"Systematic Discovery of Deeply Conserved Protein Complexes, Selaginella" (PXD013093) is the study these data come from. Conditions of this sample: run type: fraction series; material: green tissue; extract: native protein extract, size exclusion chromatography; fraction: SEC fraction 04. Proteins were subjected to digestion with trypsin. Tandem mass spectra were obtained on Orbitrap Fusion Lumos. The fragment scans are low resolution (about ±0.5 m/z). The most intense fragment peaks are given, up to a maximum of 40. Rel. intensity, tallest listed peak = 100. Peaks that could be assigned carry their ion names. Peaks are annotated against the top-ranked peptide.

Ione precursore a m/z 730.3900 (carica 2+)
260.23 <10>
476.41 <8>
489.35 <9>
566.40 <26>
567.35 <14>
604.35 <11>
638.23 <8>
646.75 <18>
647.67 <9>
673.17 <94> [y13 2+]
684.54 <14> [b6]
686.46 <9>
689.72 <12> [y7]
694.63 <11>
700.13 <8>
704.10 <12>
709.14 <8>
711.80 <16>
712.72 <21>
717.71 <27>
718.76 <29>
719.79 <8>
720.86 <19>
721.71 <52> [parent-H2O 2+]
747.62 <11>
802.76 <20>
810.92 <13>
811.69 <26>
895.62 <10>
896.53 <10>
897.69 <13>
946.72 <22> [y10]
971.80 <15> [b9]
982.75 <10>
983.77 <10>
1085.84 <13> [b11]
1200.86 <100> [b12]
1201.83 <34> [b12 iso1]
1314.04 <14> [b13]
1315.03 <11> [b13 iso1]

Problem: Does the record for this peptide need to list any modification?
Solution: No modifications to list.

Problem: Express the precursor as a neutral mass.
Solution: 1458.765 Da, where the mass equals 2 times (m/z − 1.00728).

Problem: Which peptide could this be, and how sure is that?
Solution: DRLEGISSLGGDLK 99%

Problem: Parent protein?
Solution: NAD(P)-binding domain-containing protein (SELMODRAFT_439356, D8R3U6), residues 153 to 166; the same sequence is also encoded elsewhere (other genes: 1).

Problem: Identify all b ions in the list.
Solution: b6, b9, b11, b12 and b13.

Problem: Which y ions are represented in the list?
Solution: y7, y10 and y13.

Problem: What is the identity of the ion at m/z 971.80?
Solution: The ion b9 gives the peak at m/z 971.80; it corresponds to the first 9 residues (DRLEGISSL), charge 1+.